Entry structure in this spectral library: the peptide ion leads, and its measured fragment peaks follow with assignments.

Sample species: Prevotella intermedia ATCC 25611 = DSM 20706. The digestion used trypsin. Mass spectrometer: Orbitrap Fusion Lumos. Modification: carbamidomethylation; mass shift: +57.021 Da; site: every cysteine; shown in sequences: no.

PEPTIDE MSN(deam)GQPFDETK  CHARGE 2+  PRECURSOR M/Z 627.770
(101.071,24) [immonium Q]
(104.053,272) [immonium M]
(120.081,31) [immonium F]
(129.102,67) [y1-H2O]
(146.063,89)
(147.113,55) [y1]
(173.056,37) [internal N(deam)G]
(186.087,53) [internal GQ]
(190.082,45)
(191.085,197) [a2]
(203.066,34) [internal SN(deam)]
(219.080,145) [b2]
(221.129,205)
(245.129,23) [internal PF]
(248.161,80) [y2]
(249.124,74)
(259.104,23)
(260.088,24) [internal SN(deam)G]
(273.091,40)
(277.115,46)
(283.104,24)
(301.115,60) [internal N(deam)GQ]
(316.096,54) [b3-H2O]
(334.107,64) [b3]
(359.193,47) [y3-H2O]
(360.155,82) [internal PFD]
(370.136,50)
(377.203,51) [y3]
(388.147,50) [internal SN(deam)GQ]
(390.144,30)
(391.129,45) [b4]
(408.155,125)
(426.162,23)
(443.190,22)
(461.204,22)
(474.269,22)
(489.198,116) [internal PFDE]
(492.231,117) [y4]
(501.177,26) [b5-H2O]
(519.188,46) [b5]
(572.234,26)
(590.247,73) [internal PFDET]
(603.311,22)
(639.299,49) [y5]
(718.341,71) [y6-H2O]
(732.356,21)
(736.352,999) [y6]
(785.424,27)
(819.384,54)
(846.399,27) [y7-H2O]
(847.387,70) [y7-NH3]
(849.424,23)
(898.515,24)
(904.407,22) [y8-NH3]
(921.431,175) [y8]
(933.428,70)
(955.520,54)
(987.445,26)
(1004.466,142)
(1019.435,25) [y9-NH3]
(1036.459,207) [y9]
(1105.480,38) [y10-H2O]
(1106.467,36) [y10-NH3]
(1123.490,241) [y10]
Reliability: 0.99